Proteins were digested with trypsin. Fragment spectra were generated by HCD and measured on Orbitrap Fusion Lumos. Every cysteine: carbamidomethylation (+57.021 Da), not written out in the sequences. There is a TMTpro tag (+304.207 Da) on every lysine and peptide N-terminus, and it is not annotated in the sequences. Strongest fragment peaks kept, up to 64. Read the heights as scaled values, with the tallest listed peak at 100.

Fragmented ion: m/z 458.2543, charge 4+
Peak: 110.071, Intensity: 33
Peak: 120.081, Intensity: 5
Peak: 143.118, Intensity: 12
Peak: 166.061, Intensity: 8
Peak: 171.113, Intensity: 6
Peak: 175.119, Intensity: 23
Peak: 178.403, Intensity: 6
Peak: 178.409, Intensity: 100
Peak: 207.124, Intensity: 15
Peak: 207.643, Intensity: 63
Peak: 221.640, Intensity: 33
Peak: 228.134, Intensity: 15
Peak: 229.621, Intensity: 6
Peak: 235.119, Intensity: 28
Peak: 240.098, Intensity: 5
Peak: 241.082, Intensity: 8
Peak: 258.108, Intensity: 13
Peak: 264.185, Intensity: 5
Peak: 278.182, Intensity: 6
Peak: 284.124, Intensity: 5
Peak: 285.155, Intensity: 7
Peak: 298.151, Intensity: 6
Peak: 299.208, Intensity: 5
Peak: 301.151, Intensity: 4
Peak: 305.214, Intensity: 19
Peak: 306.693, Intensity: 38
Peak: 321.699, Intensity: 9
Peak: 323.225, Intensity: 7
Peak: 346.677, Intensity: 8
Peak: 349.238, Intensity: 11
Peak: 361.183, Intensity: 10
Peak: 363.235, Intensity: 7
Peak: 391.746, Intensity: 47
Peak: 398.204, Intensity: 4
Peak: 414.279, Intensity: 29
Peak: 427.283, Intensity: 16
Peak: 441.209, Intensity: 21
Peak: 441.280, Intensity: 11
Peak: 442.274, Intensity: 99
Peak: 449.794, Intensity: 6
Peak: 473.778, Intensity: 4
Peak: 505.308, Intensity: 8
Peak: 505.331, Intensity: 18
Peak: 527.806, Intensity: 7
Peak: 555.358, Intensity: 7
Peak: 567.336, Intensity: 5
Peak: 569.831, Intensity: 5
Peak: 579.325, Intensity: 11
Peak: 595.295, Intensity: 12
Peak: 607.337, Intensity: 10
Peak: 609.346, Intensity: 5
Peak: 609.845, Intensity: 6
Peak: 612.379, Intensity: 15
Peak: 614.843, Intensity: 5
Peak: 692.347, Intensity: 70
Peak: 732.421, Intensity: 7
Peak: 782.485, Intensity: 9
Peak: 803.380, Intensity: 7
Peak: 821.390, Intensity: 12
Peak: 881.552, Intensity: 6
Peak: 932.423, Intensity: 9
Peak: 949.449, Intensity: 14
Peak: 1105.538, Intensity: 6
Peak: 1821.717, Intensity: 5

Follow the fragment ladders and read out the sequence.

The 4+ precursor at m/z 458.2543 corresponds to a neutral mass of 1828.988 Da.

The y series goes from the C-terminus, and its starting value is water plus a proton (19.018):
y1 175.119: +156.101 = R
y? 361.183: +186.064 = maybe W, or A + D, or E + G; order not shown
y? 595.295: +234.112 = maybe A + Y, or F + S, or H + P; order not shown
y? 692.347: +97.052 = P
y? 821.390: +129.043 = E
y? 949.449: +128.059 = Q
y? 1105.538: +156.089 = maybe R, or G + V; order not shown
What remains between the final y ion and the whole peptide (MH+)? 724.46 = a stretch of undetermined residues

Reading the b ions from the N-terminus, with a proton (1.007) as the start:
b1 442.274: +441.267 = H with the terminal +304.21
b2 555.358: +113.084 = L/I
b3 612.379: +57.021 = G
b5 782.485: +170.106 = maybe A + V, or G + L/I; order not shown
b6 881.552: +99.067 = V

b 612.379 plus y 1105.538 differs from the neutral mass plus two protons by 113.09 = L/I
b 782.485 plus y 1105.538 differs from the neutral mass plus two protons by 57.02 = G

From these steps alone: HLGLGVQEP[gap 234.112][gap 186.064]R. Each L may be isoleucine.

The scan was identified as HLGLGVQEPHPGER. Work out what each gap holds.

Gap 234.112 -> HP (234.112)
Gap 186.064 -> GE (186.064)
Calculated mass 1828.987 Da; observed 1828.988 Da.

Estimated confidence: 0.99
Marked peaks:
442.274 b1
692.347 y6
391.746 b5^2
306.693 b3^2
221.640 b1^2
110.071 imm H
414.279 a1
235.119 internal-PH
175.119 y1
441.209 y4-NH3
305.214 cleaved tag
228.134 internal-VQ
207.124 internal-PH-CO
612.379 b3
949.449 y8
258.108 internal-QE
821.390 y7
595.295 y5
143.118 internal-LG-CO
441.280 b6^2
361.183 y3
932.423 y8-NH3
782.485 b5
346.677 y6^2
505.308 b7^2
555.358 b2
285.155 internal-GVQ
363.235 b4^2
803.380 y7-H2O
171.113 internal-LG
278.182 b2^2
229.621 y4^2
298.151 y5^2
609.845 b9-NH3^2
881.552 b6
1105.538 y10
569.831 b8^2
609.346 b9-H2O^2
240.098 internal-QE-H2O
284.124 internal-PGE